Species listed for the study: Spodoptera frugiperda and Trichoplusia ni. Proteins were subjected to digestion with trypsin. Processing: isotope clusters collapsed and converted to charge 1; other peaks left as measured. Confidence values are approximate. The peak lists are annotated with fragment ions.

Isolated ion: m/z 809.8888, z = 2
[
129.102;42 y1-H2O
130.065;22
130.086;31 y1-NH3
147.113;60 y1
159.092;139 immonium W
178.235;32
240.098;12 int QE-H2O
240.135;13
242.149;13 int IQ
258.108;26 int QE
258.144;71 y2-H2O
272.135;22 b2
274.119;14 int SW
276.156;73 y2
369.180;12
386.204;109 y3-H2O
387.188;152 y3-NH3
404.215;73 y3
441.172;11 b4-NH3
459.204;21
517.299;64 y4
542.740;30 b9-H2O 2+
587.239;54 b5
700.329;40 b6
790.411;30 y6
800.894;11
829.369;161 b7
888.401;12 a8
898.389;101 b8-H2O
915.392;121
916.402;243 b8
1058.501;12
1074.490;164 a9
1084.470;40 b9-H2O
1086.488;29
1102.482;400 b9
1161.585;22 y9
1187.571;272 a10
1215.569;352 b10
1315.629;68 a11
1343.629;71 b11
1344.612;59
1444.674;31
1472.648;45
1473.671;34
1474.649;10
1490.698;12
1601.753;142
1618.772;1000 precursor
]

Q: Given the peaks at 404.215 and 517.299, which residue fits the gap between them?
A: Spacing 113.084 -> leucine or isoleucine (L/I), residue mass 113.084.

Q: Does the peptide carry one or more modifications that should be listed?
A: No modifications to list.

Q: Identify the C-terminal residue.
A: Lysine, K.

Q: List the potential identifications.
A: RDADELESWIQEK
Probability correct: 0.99
Also possible: none

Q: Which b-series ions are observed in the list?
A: b2, b5, b6, b7, b8, b9, b10 and b11.

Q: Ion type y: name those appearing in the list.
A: y1, y2, y3, y4, y6 and y9.

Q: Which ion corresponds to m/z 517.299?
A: The peak at m/z 517.299 is the ion y4, which here means the last 4 residues (IQEK), charge 1+.